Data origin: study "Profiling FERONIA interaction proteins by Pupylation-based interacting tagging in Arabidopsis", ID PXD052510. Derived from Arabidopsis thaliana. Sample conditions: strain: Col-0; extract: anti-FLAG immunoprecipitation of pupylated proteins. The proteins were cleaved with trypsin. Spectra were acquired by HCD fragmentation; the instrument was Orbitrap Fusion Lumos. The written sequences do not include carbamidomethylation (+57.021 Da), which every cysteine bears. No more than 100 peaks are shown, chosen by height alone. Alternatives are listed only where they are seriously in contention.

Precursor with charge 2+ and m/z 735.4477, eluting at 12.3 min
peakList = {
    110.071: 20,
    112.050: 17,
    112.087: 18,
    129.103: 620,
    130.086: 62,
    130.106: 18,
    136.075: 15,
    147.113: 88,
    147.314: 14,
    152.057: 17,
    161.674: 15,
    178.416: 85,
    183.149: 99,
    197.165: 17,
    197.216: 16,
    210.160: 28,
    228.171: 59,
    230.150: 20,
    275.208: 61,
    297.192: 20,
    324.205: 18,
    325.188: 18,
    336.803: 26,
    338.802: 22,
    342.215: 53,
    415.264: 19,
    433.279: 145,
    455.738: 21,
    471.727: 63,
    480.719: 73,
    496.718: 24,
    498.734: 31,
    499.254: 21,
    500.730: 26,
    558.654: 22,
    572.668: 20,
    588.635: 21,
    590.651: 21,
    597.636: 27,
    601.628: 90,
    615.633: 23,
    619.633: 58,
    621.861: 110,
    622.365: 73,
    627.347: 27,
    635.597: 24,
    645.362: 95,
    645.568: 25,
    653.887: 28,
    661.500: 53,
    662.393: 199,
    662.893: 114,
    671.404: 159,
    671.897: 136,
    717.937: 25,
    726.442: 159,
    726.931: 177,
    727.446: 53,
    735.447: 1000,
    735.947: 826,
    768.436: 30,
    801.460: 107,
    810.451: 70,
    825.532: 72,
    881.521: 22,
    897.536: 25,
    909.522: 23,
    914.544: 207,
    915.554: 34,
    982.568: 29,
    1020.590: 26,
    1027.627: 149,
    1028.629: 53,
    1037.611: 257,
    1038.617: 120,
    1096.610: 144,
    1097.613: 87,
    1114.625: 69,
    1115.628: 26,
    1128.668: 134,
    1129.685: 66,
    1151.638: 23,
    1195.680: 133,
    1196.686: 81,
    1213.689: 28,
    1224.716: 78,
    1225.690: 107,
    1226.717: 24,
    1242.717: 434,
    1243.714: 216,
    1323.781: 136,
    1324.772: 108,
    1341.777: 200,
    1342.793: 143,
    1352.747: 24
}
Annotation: 147.11 is y1, 275.21 is y2, 433.28 is y4, 645.36 is y6, 801.46 is y7, 914.54 is y8, 1027.63 is y9, 1128.67 is y10, 1242.72 is y11, 621.86 is y11 2+, 1341.78 is y12, 671.40 is y12 2+, 228.17 is b2, 342.22 is b3, 825.53 is b7, 1037.61 is b9, 1195.68 is b11, 1323.78 is b12, 662.39 is b12 2+, 129.10 is y1-H2O, 130.09 is y1-NH3, 415.26 is y4-H2O, 627.35 is y6-H2O, 1224.72 is y11-H2O, 1225.69 is y11-NH3, 210.16 is b2-H2O, 324.21 is b3-H2O, 325.19 is b3-NH3, 1020.59 is b9-NH3, 726.44 is p-H2O 2+, 726.93 is p-NH3 2+, 735.45 is p 2+, 230.15 is internal TK, 499.25 is internal PDGTK, 112.09 is R-NH3 immonium, 130.11 is y1-H2O M+1, 622.37 is y11 2+ M+1, 662.89 is b12 2+ M+1, 735.95 is p 2+ M+1, 915.55 is y8 M+1, 1028.63 is y9 M+1, 1038.62 is b9 M+1, 1196.69 is b11 M+1, 1243.71 is y11 M+1
Candidate: KVNTLIRPDGTKK [confident, 99%]
Mass error: +5.6 ppm; Intensity explained: 75%; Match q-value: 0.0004; Measured neutral mass: 1468.881 Da